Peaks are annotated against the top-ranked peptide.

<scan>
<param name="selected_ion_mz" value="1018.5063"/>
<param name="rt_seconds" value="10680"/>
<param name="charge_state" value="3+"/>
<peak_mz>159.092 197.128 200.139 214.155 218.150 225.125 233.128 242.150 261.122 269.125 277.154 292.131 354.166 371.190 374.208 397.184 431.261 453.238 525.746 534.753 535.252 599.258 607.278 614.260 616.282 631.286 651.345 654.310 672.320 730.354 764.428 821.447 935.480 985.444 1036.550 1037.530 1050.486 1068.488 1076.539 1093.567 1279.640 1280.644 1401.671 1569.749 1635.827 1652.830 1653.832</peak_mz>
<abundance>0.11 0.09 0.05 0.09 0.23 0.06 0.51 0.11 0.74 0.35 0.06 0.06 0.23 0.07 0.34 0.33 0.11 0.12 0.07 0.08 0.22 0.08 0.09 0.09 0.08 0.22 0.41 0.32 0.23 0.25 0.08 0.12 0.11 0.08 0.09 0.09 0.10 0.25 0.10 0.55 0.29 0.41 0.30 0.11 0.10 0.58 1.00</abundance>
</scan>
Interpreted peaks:
159.09 → imm(W)
197.13 → internal VP
200.14 → y2-H2O
214.16 → a2
218.15 → y2
225.13 → b2-NH3
233.13 → internal PY-CO
242.15 → b2
261.12 → internal PY
269.13 → internal PGN
277.15 → internal YL
292.13 → internal QY
354.17 → b3-NH3
371.19 → b3
374.21 → y7-NH3 2+
397.18 → internal PGNQ
431.26 → y4
453.24 → b4-NH3
631.29 → internal PGNQYA
651.35 → y6
654.31 → b6-H2O
672.32 → b6
764.43 → y7
821.45 → y8
935.48 → y9
1036.55 → y10
1050.49 → b10-H2O
1068.49 → b10
1076.54 → y11-NH3
1093.57 → y11
1279.64 → y12
1280.64 → y12 13C
1401.67 → b13
1635.83 → y15-NH3
1652.83 → y15
1653.83 → y15 13C
Putative IDs:
- QLEVSDPGNQYAVPYLWGTNGIGYNVAK	0.99
Mods: none
Theoretical neutral mass: 3052.4931 Da
Backbone bonds with an ion: 14 of 27
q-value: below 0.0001
Protein match: Spermidine-binding periplasmic protein SpuE (spuE, Q9I6J0)
Location: 116-143
Taxon: Pseudomonas aeruginosa
Neutral mass: 3052.497 Da
Residues the ladder does not order: Q1-L2, V4-D6, P7-Q10, Y11-V13, P14-L16, G23-Y24, N25-V26, A27-K28

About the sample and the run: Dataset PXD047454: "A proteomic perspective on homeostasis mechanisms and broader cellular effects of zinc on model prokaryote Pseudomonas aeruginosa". In terms of species, the sample is from Pseudomonas aeruginosa PAO1. Experimental condition: material: cells; medium: M9 minimal medium; time: 16 h (mid-log phase). The digesting enzyme was trypsin. The mass spectrometer used for acquisition was Q Exactive.